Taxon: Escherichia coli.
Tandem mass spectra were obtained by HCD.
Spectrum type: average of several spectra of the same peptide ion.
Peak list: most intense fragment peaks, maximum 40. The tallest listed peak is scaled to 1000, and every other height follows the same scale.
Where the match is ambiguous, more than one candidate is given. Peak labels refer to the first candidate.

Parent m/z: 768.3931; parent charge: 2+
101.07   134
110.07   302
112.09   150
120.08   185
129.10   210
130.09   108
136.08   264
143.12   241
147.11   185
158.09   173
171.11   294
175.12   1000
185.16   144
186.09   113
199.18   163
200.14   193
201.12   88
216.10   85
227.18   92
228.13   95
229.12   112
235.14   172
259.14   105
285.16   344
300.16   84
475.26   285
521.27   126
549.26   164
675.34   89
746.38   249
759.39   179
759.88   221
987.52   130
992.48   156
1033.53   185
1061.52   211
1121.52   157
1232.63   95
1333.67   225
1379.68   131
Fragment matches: 175.12 = y1+, 475.26 = y4+, 987.52 = y9+, 171.11 = b2+, 285.16 = b3+, 549.26 = b5+, 1061.52 = b10+, 158.09 = y1-NH3+, 259.14 = y2-NH3+, 1121.52 = y10-NH3+, 143.12 = a2+, 521.27 = a5+, 1033.53 = a10+, 759.39 = precursor-H2O++, 759.88 = precursor-NH3++, 186.09 = AN internal, 200.14 = NL-CO internal, 228.13 = NL internal, 101.07 = Q immonium, 112.09 = R-NH3 immonium
Best candidate: VANLEAQLAEAQTR plus a sodium ion in place of a proton (+21.982 Da), site not determined, probability 0.90